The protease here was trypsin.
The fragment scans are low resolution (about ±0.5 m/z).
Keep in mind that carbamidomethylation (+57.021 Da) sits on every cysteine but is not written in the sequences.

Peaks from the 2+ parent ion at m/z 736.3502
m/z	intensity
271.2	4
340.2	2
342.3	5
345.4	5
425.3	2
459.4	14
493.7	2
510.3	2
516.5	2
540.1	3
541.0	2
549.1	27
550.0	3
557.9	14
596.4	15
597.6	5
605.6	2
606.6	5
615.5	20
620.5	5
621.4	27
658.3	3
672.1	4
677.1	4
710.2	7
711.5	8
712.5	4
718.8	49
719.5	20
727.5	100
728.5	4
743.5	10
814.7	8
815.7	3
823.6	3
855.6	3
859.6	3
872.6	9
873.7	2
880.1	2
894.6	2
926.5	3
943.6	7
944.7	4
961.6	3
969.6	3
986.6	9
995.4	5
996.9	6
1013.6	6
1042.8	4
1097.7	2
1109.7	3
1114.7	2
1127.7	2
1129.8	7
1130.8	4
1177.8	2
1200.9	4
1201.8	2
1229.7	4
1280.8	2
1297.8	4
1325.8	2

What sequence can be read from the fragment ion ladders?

Converting the precursor at m/z 736.3502 (2+) to neutral mass gives 1470.686 Da.

y-ion ladder, read starting at the C-terminus, from H2O plus a proton (19.018):
y ion 345.4: +326.4 = perhaps Y + Y
y ion 459.4: +114.0 = N
y ion 596.4: +137.0 = H
y ion 743.5: +147.1 = F
y ion 872.6: +129.1 = E
y ion 986.6: +114.0 = N
y ion 1114.7: +128.1 = K/Q
y ion 1229.7: +115.0 = D
Step from the final y ion to the whole peptide (MH+): 242.0 = possibly E + L/I, or K/Q + N

b ladder (N-terminus first), start = proton (1.007):
b ion 1013.6: +1012.6 = an unassigned stretch
b ion 1127.7: +114.1 = N
b ion 1297.8: +170.1 = possibly A + V, or G + L/I
Step from the final b ion to the whole peptide (MH+ - H2O): 155.9 = R

Together the steps give [242.0]D(K/Q)NEFHN[170.1]R, with each open stretch written as its mass.

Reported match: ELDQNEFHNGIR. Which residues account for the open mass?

242.0 = EL (calculated 242.127)
170.1 = GI (calculated 170.106)
Calculated mass 1470.685 Da; observed 1470.686 Da.

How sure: 0.99
Explained peaks:
  271.2 y2-NH3
  340.2 b3-H2O
  345.4 y3
  459.4 y4
  549.1 y9-H2O(2+)
  557.9 y9(2+)
  596.4 y5
  597.6 y5 13C
  615.5 y10(2+)
  672.1 y11(2+)
  711.5 b6-H2O
  727.5 precursor-H2O(2+)
  743.5 y6
  855.6 y7-NH3
  872.6 y7
  873.7 y7 13C
  969.6 y8-NH3
  986.6 y8
  1013.6 b8
  1097.7 y9-NH3
  1109.7 b9-H2O
  1114.7 y9
  1127.7 b9
  1229.7 y10
  1297.8 b11
  1325.8 y11-NH3